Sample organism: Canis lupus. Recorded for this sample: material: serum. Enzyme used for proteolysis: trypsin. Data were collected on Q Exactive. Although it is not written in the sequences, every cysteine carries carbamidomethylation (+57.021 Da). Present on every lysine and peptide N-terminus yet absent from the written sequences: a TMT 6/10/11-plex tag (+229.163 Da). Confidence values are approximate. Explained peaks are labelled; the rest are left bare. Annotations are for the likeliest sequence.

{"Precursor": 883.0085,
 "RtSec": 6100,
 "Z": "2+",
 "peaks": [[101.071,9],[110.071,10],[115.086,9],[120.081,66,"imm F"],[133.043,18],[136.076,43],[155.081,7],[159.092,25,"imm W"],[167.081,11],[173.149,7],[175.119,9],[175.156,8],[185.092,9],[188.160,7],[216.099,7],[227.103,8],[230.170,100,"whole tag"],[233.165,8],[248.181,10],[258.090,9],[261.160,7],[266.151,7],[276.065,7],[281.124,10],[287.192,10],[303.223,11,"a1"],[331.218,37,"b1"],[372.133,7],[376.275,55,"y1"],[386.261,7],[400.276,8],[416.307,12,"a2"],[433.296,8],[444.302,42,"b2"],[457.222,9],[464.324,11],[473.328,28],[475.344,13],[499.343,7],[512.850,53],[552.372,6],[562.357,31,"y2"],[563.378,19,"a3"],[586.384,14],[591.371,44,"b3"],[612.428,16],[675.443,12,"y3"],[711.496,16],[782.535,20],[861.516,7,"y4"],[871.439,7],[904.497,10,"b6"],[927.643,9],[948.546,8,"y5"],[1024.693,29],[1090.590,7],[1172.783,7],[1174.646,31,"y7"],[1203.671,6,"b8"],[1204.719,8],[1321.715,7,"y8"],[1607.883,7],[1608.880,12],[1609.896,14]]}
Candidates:
  TLFPESWLWK - 99%
Modified residues: only the fixed ones; Formula: C82[13C]8H131N15[15N]2O19; Precursor mass error: +0.5 ppm; Matched intensity: 49%; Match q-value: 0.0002; Protein: Complement C3 (LOC484960, A0A8C0P4C6); Protein positions: 771-780; Protein's organism: Canis lupus; Observed mass: 1764.002 Da; Order not shown by the fragments: P4-E5